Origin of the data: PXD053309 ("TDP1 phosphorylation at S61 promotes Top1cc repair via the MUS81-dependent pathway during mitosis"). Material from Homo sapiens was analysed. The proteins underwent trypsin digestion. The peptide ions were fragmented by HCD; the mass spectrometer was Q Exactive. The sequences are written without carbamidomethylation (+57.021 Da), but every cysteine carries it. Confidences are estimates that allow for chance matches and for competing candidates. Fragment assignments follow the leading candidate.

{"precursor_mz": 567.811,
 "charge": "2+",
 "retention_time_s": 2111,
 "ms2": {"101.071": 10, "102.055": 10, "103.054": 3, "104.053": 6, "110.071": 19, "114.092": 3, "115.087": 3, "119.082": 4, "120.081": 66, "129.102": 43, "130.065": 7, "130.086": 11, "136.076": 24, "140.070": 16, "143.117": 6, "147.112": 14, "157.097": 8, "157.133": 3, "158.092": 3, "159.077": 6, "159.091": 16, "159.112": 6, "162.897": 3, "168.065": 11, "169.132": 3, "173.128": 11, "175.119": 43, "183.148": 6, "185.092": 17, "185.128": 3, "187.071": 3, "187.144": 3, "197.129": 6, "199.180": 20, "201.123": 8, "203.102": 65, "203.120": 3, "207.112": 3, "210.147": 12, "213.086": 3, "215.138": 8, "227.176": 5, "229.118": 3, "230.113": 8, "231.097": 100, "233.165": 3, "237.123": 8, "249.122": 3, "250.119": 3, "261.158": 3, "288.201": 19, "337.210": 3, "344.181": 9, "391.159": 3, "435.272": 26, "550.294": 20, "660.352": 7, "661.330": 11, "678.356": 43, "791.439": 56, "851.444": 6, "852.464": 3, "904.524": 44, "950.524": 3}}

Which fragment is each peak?
175.12 y1 | 288.20 y2 | 435.27 y3 | 550.29 y4 | 678.36 y5 | 791.44 y6 | 904.52 y7 | 231.10 b2 | 344.18 b3 | 158.09 y1-NH3 | 660.35 y5-H2O | 661.33 y5-NH3 | 213.09 b2-H2O | 203.10 a2 | 199.18 internal II-CO | 227.18 internal II | 233.17 internal FL-CO | 261.16 internal FL | 391.16 internal QDF | 101.07 imm Q | 120.08 imm F

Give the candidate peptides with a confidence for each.
TQ[Deamidated]IIQDFLR (0.99)

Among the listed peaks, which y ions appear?
y1, y2, y3, y4, y5, y6 and y7.

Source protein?
DNA ligase 3 (LIG3, P49916), residues 283 to 291.

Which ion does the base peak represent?
m/z 231.097 corresponds to b2, i.e. the first 2 residues (TQ), charge 1+.